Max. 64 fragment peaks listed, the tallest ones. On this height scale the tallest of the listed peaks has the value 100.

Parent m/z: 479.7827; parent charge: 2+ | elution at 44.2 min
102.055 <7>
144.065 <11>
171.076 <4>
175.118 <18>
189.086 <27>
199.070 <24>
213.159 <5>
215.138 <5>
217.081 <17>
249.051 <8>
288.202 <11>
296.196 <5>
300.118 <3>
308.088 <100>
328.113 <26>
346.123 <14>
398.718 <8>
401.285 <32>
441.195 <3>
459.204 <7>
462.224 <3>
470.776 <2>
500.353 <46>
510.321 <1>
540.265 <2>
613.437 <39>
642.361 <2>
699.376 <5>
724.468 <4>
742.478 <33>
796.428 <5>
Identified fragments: 175.12 -> y1 +R; 288.20 -> y2 +L; 401.29 -> y3 +I; 500.35 -> y4 +V; 613.44 -> y5 +L; 742.48 -> y6 +E; 217.08 -> b2 +DT; 346.12 -> b3 +E; 459.20 -> b4 +L; 724.47 -> y6-18; 199.07 -> b2-18; 328.11 -> b3-18; 441.20 -> b4-18; 540.27 -> b5-18; 189.09 -> a2; 470.78 -> p-18^2+; 213.16 -> internal LV; 102.06 -> E immonium
Match: DTELVILR
Match probability: 99%
Next best: nothing close
PTMs: none; Calculated monoisotopic mass: 957.5495 Da; Cleavages seen: 6 of 7; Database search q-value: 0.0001; Protein match: Carboxymuconolactone decarboxylase (MSMEI_0884, I7G4D8); Taxon: Mycolicibacterium smegmatis

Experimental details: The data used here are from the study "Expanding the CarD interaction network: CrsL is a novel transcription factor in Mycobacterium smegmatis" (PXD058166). The sample comes from Mycolicibacterium smegmatis. Experimental condition: material: cells; genotype: ApeB-FLAG; treatment: anhydrotetracycline induction; dose: 10 ng/mL anhydrotetracycline; time: stationary phase (24 h); medium: Middlebrook 7H9 with 0.2% glycerol and 0.05% Tween 80; extract: anti-FLAG immunoprecipitation eluate. Protease for the digest: trypsin. Mass spectrometer: Orbitrap Fusion Lumos. Fragmentation method: HCD.